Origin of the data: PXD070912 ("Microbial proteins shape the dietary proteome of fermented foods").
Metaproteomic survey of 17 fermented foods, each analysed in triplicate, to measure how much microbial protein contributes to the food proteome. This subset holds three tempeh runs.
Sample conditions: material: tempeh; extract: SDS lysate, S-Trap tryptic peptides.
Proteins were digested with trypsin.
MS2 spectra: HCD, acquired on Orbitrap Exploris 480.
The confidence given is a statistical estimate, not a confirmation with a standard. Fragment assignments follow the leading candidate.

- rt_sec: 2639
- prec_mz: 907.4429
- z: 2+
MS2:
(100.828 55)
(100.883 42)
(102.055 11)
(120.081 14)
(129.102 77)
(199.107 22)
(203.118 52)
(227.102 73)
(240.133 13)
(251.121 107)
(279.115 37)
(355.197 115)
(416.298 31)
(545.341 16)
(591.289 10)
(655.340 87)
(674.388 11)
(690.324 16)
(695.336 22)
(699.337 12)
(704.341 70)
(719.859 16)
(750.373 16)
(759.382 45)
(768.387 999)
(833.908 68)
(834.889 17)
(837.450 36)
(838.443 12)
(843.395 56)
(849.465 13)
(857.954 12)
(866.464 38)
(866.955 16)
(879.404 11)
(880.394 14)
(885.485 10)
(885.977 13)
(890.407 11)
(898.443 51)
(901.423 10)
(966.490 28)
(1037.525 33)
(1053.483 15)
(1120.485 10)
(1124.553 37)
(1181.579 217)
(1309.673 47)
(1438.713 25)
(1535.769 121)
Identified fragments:
416.298 → y3
545.341 → y4
674.388 → y5
837.450 → y6
966.490 → y7
1037.525 → y8
1124.553 → y9
1181.579 → y10
591.289 → y10(2+)
1309.673 → y11
655.340 → y11(2+)
1438.713 → y12
719.859 → y12(2+)
1535.769 → y13
768.387 → y13(2+)
833.908 → y14(2+)
279.115 → b2
690.324 → b6
129.102 → y1-18
759.382 → y13-18(2+)
251.121 → a2
898.443 → p-18(2+)
199.107 → int(PE-28)
227.102 → int(PE)
355.197 → int(PEK)
102.055 → E immonium
120.081 → F immonium
Best hit: FMPEKGSAEYEELRK - 0.99
Elemental formula: C80H124N20O26S
Calculated monoisotopic mass: 1812.8716 Da
Precursor mass error: -0.2 ppm
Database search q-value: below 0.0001
Observed mass: 1812.871 Da